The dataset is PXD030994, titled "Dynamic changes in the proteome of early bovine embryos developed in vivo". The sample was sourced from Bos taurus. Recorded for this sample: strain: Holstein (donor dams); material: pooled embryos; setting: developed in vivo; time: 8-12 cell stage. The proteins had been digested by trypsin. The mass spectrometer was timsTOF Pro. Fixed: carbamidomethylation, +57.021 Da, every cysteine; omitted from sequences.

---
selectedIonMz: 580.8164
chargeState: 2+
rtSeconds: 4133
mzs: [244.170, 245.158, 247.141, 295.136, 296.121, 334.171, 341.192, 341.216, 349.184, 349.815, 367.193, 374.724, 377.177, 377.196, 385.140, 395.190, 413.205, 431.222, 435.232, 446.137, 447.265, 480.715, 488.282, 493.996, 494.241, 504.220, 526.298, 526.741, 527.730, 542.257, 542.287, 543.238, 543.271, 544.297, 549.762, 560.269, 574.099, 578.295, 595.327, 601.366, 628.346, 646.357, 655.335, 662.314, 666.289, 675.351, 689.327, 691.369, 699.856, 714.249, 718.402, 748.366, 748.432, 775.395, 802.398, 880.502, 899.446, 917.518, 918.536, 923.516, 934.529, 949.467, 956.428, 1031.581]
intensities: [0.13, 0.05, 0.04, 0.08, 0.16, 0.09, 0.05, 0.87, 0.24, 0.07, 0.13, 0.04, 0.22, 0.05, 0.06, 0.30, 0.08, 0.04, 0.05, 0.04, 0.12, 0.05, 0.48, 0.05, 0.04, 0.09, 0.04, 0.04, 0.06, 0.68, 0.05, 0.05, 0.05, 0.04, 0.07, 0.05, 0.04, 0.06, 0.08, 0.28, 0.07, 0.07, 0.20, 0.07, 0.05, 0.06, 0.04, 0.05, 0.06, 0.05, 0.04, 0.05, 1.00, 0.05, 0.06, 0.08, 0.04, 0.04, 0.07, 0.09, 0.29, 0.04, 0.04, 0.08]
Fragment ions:
748.43: y6
341.22: y3
542.26: b5-H2O
488.28: y4
395.19: b4-H2O
934.53: y8
601.37: y5
655.34: b6-H2O
296.12: b3-H2O
244.17: y2
334.17: internal SVF
413.21: b4
1031.58: y9
802.40: b7-H2O
560.27: b5
247.14: internal VF
917.52: y8-NH3
374.72: y6++
899.45: b8-H2O
Leading candidate: EPSVFIFPPK
Certainty: firm, 99%
Modifications: none
Molecular formula: C58H85N11O14
Theoretical neutral mass: 1159.6277 Da
Error: -8.2 ppm
Bonds covered: 7 of 9
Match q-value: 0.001
Order taken from the database: S3-V4, P9-K10